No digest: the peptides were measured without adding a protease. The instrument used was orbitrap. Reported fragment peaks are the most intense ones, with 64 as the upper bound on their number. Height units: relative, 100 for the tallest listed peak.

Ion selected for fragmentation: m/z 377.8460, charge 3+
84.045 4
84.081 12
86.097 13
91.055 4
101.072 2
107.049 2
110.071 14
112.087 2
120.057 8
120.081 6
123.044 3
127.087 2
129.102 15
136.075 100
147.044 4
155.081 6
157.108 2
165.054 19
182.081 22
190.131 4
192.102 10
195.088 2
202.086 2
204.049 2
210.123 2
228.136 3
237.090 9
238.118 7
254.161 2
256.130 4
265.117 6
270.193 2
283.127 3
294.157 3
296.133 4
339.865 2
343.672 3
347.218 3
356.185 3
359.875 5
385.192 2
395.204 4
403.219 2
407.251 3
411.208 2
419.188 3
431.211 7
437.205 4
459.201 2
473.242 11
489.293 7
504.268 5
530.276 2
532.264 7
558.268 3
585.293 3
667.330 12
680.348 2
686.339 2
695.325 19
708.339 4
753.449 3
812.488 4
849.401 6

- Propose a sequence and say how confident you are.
  YTGHVHPGTY [very strong]

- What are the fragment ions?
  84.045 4 unassigned
84.081 12 unassigned
86.097 13 unassigned
91.055 4 unassigned
101.072 2 unassigned
107.049 2 unassigned
110.071 14 immonium H
112.087 2 unassigned
120.057 8 unassigned
120.081 6 unassigned
123.044 3 unassigned
127.087 2 PG-CO internal
129.102 15 unassigned
136.075 100 immonium Y
147.044 4 unassigned
155.081 6 PG internal
157.108 2 unassigned
165.054 19 unassigned
182.081 22 y1
190.131 4 unassigned
192.102 10 unassigned
195.088 2 GH internal
202.086 2 unassigned
204.049 2 unassigned
210.123 2 unassigned
228.136 3 unassigned
237.090 9 unassigned
238.118 7 PGT-H2O internal
254.161 2 unassigned
256.130 4 PGT internal
265.117 6 b2
270.193 2 unassigned
283.127 3 y2
294.157 3 GHV internal
296.133 4 TGH internal
339.865 2 unassigned
343.672 3 unassigned
347.218 3 unassigned
356.185 3 unassigned
359.875 5 unassigned
385.192 2 unassigned
395.204 4 TGHV internal
403.219 2 unassigned
407.251 3 unassigned
411.208 2 unassigned
419.188 3 y4-H2O
431.211 7 unassigned
437.205 4 y4
459.201 2 b4
473.242 11 unassigned
489.293 7 unassigned
504.268 5 unassigned
530.276 2 a5
532.264 7 unassigned
558.268 3 b5
585.293 3 unassigned
667.330 12 a6
680.348 2 unassigned
686.339 2 unassigned
695.325 19 b6
708.339 4 unassigned
753.449 3 unassigned
812.488 4 unassigned
849.401 6 b8